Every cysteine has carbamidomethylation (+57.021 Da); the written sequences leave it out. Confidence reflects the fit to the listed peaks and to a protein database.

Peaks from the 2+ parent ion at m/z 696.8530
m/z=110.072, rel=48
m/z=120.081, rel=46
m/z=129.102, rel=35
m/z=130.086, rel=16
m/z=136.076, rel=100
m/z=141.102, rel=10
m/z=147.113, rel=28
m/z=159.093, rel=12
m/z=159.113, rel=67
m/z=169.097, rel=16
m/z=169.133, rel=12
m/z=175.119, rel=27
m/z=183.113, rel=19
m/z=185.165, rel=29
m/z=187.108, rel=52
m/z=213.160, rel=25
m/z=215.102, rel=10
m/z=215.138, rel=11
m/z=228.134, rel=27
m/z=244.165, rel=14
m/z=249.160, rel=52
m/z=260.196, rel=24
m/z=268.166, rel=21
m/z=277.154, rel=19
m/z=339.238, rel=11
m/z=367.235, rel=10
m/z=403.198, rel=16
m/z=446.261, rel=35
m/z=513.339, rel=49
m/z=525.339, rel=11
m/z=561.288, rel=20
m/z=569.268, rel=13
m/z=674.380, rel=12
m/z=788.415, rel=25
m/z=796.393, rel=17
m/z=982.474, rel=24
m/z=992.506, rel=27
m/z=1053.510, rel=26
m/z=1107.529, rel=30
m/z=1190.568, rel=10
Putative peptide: VSVDGFNLDGELK (prob. 0.99)
PTMs: none | Error: -1.3 ppm | Intensity explained: 42% | Backbone bonds with an ion: 8 of 12 | Protein match: Chitinase-1 (chit-1, V5IPZ1) | Location: 143-155 | Protein's organism: Neurospora crassa | Order taken from the database: V1-S2, G5-F6, N7-L8, G10-E11
What each peak is: y1 at 147.113, y2 at 260.196, y4 at 446.261, y5 at 561.288, y7 at 788.415, y9 at 992.506, y10 at 1107.529, b2 at 187.108, y1-H2O at 129.102, y1-NH3 at 130.086, b2-H2O at 169.097, b3-H2O at 268.166, a2 at 159.113, F immonium at 120.081

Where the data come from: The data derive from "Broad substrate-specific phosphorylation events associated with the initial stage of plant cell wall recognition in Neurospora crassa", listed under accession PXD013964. The sample was prepared from Neurospora crassa. Conditions of this sample: strain: FGSC 2489; genotype: wild type; medium: Vogel's salts, pre-grown on 2% sucrose; treatment: glucomannodextrins; dose: 2 mM; time: 2 minute. Proteolytic enzyme: trypsin. Acquired on Q Exactive.